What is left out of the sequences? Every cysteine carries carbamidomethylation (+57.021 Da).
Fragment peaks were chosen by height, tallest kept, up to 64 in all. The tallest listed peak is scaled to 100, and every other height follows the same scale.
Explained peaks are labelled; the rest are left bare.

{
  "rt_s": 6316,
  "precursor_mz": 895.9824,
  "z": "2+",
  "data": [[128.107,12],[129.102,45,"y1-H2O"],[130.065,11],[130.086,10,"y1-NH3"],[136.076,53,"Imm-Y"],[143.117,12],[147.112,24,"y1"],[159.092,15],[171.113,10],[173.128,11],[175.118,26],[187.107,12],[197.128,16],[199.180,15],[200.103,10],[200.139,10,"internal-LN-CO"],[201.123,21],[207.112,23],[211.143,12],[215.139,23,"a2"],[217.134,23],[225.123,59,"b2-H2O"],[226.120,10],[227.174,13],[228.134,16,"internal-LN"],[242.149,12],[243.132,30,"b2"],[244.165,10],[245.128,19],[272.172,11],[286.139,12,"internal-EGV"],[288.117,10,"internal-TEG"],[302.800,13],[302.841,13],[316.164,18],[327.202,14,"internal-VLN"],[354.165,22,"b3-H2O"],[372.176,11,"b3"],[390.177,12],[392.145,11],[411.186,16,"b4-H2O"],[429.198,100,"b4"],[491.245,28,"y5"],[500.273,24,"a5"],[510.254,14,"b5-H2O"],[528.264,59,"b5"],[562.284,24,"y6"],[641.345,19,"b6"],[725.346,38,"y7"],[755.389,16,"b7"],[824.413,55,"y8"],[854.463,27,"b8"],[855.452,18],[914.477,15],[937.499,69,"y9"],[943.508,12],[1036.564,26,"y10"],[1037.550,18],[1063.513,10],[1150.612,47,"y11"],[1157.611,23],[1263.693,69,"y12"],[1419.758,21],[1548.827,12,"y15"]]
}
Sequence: (ac)-VTEGVLNVIVYASAADK [favoured, 80%]
Measured neutral mass: 1789.950 Da

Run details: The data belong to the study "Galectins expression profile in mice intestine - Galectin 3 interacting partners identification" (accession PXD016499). The material is from Mus musculus. Experimental condition: strain: C57BL/6; material: jejunum enterocytes. Cleaved with trypsin. Fragmentation by HCD.